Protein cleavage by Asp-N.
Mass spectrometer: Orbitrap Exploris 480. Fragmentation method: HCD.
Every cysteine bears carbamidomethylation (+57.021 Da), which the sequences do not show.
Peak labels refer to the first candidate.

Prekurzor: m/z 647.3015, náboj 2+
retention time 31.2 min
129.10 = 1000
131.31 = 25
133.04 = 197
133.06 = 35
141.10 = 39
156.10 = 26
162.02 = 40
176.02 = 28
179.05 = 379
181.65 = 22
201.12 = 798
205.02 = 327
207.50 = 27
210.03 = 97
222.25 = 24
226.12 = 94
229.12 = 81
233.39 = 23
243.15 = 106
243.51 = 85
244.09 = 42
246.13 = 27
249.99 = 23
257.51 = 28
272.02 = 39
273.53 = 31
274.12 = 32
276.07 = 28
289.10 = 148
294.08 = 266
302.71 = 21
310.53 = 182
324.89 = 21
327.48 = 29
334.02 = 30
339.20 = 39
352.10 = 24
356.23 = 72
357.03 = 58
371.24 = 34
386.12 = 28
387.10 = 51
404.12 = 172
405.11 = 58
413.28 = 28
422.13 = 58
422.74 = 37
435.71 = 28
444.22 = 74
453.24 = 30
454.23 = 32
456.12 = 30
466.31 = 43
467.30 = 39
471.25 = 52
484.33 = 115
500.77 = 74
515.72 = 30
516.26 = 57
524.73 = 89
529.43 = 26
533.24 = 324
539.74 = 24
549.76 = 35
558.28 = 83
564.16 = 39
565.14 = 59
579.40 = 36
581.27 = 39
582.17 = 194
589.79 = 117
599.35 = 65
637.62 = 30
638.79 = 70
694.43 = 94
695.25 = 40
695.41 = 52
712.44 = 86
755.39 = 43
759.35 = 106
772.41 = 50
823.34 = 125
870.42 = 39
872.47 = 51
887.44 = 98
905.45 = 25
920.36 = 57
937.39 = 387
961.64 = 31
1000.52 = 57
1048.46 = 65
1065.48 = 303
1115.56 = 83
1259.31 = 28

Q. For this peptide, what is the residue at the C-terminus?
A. It is cysteine (C).

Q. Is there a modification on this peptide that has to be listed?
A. None.

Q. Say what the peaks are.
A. 179.05 = y1+ +C, 294.08 = y2+ +D, 422.13 = y3+ +Q, 582.17 = y4+ +C, 695.25 = y5+ +I, 823.34 = y6+ +K, 937.39 = y7+ +N, 1065.48 = y8+ +K, 533.24 = y8++, 589.79 = y9++ +I, 229.12 = b2+ +DI, 471.25 = b4+ +KN, 599.35 = b5+ +K, 712.44 = b6+ +I, 872.47 = b7+ +C, 1000.52 = b8+ +Q, 500.77 = b8++, 1115.56 = b9+ +D, 558.28 = b9++, 276.07 = y2-H2O+, 404.12 = y3-H2O+, 405.11 = y3-NH3+, 564.16 = y4-H2O+, 565.14 = y4-NH3+, 920.36 = y7-NH3+, 1048.46 = y8-NH3+, 524.73 = y8-NH3++, 581.27 = y9-NH3++, 339.20 = b3-H2O+, 453.24 = b4-H2O+, 454.23 = b4-NH3+, 694.43 = b6-H2O+, 695.41 = b6-NH3+, 549.76 = b9-NH3++, 201.12 = a2+, 638.79 = parent-NH3++, 243.15 = internal KN, 244.09 = internal QD, 246.13 = internal IC-CO, 274.12 = internal IC, 289.10 = internal CQ, 356.23 = internal IKN, 371.24 = internal KNK, 484.33 = internal IKNK, 516.26 = internal NKIC, 133.04 = imm C(cam)

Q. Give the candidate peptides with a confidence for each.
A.
- DIKNKICQDC [confident]

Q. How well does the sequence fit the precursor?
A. Theoretical m/z 647.2999; mass error +2.4 ppm.

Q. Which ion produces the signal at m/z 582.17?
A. Identity of m/z 582.17: y4+ - the last 4 residues (CQDC), charge 1+.